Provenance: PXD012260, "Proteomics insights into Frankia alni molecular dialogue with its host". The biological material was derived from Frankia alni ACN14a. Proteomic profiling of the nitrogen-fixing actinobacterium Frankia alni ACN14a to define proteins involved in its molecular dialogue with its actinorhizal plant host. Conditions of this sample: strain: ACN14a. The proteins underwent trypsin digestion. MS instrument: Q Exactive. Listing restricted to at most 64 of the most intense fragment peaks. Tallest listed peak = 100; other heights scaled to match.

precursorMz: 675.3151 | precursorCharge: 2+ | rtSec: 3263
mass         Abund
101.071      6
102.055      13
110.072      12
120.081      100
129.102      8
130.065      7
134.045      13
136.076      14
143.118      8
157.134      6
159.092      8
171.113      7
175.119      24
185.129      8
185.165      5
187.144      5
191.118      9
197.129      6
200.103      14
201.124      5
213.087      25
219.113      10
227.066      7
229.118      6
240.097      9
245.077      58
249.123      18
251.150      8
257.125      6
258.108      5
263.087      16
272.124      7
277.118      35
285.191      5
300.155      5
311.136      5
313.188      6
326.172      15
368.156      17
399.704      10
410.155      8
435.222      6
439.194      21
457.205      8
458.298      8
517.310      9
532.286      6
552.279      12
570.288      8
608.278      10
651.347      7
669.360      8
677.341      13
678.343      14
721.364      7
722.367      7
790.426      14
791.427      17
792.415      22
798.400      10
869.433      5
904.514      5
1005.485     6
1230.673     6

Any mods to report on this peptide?
Nope.

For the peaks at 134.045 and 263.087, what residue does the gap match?
The two peaks differ by 129.042; this matches glutamate (E), residue mass 129.043.

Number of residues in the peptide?
12 amino acid residues.

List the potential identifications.
1. EQQALVEAAFED	confident

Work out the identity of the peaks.
m/z 101.071: immonium Q
m/z 102.055: a1+
m/z 120.081: immonium F
m/z 134.045: y1+
m/z 157.134: int AL-CO
m/z 185.129: int AL
m/z 191.118: int AF-CO
m/z 200.103: int QA
m/z 201.124: int VE-CO
m/z 219.113: int AF
m/z 229.118: int VE
m/z 240.097: b2-H2O+
m/z 245.077: y2-H2O+
m/z 249.123: int FE-CO
m/z 257.125: int QQ
m/z 258.108: b2+
m/z 263.087: y2+
m/z 272.124: int EAA
m/z 277.118: int FE
m/z 300.155: int VEA
m/z 313.188: int QAL
m/z 368.156: b3-H2O+
m/z 410.155: y3+
m/z 439.194: b4-H2O+
m/z 457.205: b4+
m/z 552.279: b5-H2O+
m/z 570.288: b5+
m/z 651.347: b6-H2O+
m/z 669.360: b6+
m/z 798.400: b7+
m/z 869.433: b8+
Likely interfering peptide: HLADNGLAPDLILC[Carbamidomethyl]SAALR/3 at m/z 674.03, with y1+ 175.119, b2+ 251.150, y5+ 517.310, b6+ 608.278, y6+ 677.341, b7+ 721.364, y7+ 790.426